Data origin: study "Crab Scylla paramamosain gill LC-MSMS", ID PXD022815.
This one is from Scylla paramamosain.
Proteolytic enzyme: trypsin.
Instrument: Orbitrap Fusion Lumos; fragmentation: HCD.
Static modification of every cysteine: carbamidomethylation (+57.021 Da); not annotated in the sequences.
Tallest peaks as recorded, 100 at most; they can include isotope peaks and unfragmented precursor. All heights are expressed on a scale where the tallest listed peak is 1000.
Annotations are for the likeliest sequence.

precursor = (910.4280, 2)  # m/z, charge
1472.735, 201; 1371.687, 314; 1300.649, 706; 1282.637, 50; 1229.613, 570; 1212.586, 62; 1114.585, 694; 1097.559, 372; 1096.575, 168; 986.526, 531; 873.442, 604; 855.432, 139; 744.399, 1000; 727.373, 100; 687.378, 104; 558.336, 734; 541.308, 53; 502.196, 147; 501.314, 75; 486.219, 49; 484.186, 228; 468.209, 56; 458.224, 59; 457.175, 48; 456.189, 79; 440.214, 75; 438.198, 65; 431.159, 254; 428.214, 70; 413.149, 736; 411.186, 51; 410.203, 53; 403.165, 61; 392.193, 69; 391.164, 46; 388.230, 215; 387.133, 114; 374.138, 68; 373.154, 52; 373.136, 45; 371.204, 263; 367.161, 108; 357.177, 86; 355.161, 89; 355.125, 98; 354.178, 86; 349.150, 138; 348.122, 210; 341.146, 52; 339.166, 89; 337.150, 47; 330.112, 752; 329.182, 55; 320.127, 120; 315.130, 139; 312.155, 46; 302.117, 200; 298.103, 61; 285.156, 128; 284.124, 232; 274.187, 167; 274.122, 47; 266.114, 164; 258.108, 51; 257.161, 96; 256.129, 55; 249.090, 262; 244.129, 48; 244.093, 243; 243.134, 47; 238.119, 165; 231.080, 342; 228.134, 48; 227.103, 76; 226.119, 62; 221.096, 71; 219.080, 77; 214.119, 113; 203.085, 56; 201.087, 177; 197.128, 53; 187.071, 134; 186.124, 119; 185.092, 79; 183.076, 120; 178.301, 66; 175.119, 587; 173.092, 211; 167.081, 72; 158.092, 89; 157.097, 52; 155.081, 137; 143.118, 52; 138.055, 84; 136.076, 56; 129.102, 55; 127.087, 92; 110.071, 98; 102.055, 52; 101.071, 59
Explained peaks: [(101.07, "Q immonium"), (102.06, "a1"), (158.09, "y1-NH3"), (173.09, "a2"), (175.12, "y1"), (183.08, "b2-H2O"), (186.12, "internal-NV-CO"), (187.07, "internal-AD"), (201.09, "b2"), (214.12, "internal-NV"), (219.08, "internal-AM(+15.99)"), (221.10, "internal-M(+15.99)T-CO"), (226.12, "internal-TAA-H2O"), (228.13, "internal-IN"), (231.08, "internal-M(+15.99)T-H2O"), (243.13, "internal-LE"), (244.09, "internal-DQ"), (244.13, "internal-TAA"), (249.09, "internal-M(+15.99)T"), (257.16, "y2-NH3"), (258.11, "internal-AAD"), (274.19, "y2"), (284.12, "b3-CH4SO"), (285.16, "internal-GIN"), (315.13, "internal-ADQ"), (320.13, "a3"), (330.11, "b3-H2O"), (348.12, "b3"), (357.18, "internal-DQL"), (371.20, "y3-NH3"), (373.14, "internal-EGEG"), (388.23, "y3"), (391.16, "internal-AM(+15.99)TA"), (428.21, "internal-ADQL"), (431.16, "b4-H2O"), (486.22, "internal-DQLE"), (501.31, "y4"), (502.20, "b5-H2O"), (541.31, "y5-NH3"), (558.34, "y5"), (687.38, "y6"), (727.37, "y7-NH3"), (744.40, "y7"), (855.43, "y8-H2O"), (873.44, "y8"), (986.53, "y9"), (1096.58, "y10-H2O"), (1097.56, "y10-NH3"), (1114.59, "y10"), (1212.59, "y11-NH3"), (1229.61, "y11"), (1282.64, "y12-H2O"), (1300.65, "y12"), (1371.69, "y13"), (1472.74, "y14")]
Proposed peptides:
1. EAM(+15.99)TAADQLEGEGINVR: very high
Formula: C73H122N22O30S; Calculated monoisotopic mass: 1818.8418 Da; Intensity explained: 74%; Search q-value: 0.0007; Source protein: transketolase (O3P69_006009, A0AAW0U555); Residues: 528-544; Residues the ladder does not order: E1-A2